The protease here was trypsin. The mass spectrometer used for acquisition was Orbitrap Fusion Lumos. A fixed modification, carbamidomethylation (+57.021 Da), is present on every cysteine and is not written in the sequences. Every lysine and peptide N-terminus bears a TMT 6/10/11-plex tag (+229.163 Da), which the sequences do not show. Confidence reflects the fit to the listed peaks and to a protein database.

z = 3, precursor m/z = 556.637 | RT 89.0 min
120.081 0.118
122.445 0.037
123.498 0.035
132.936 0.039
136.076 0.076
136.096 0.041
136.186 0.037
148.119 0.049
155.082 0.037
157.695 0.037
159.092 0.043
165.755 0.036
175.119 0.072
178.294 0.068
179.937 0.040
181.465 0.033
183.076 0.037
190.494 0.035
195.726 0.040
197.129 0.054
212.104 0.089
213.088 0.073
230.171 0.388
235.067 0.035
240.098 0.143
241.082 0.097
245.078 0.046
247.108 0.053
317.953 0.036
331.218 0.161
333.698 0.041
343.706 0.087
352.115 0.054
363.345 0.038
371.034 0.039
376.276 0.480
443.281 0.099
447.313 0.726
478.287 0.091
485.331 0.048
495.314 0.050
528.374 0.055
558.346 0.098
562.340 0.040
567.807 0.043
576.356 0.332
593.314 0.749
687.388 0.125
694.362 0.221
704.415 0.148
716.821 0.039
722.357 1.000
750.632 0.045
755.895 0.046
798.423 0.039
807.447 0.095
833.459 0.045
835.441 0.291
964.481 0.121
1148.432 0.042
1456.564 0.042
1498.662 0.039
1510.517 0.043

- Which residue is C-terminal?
  Residue: lysine (K).

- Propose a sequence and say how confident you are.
  TFDELEQEAK
Posterior probability: 99%

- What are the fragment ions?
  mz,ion
120.081,immonium F
230.171,intact tag
245.078,int DE
331.218,b1
343.706,y4-H2O++
376.276,y1
447.313,y2
478.287,b2
558.346,y3-H2O
576.356,y3
593.314,b3
687.388,y4-NH3
694.362,a4
704.415,y4
722.357,b4
807.447,a5
833.459,y5
835.441,b5
964.481,b6

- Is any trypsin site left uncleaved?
  It has none.

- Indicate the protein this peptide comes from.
  Ankyrin-2 (Ank2, Q8C8R3), residues 2556 to 2565.